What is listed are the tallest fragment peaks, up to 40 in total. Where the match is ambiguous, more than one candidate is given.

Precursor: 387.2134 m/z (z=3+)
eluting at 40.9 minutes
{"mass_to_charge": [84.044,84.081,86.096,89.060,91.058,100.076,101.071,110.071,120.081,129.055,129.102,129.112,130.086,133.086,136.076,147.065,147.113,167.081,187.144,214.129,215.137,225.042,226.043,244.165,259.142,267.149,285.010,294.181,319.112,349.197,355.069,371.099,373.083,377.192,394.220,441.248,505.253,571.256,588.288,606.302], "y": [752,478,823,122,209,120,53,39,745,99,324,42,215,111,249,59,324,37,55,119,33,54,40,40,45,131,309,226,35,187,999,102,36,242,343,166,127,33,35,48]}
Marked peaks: 84.044 Imm-Q-NH3 | 84.081 Imm-K-NH3 | 86.096 Imm-L/I | 101.071 Imm-Q | 120.081 Imm-F | 129.102 y1-H2O | 129.112 a1 | 130.086 y1-NH3 | 136.076 Imm-Y | 147.113 y1 | 214.129 b2 | 294.181 y2 | 349.197 a3 | 377.192 b3 | 441.248 y3 | 505.253 b4 | 588.288 b5-H2O | 606.302 b5
Hits:
* RGYQTLFFK: 99%
Modifications: none
Monoisotopic mass: 1158.6186 Da
Explained intensity: 63%
Cleavages seen: 7 of 8
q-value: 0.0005
Residues whose order the peaks leave open: R1-G2

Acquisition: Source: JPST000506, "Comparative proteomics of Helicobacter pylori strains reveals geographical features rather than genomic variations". Proteins were digested with trypsin.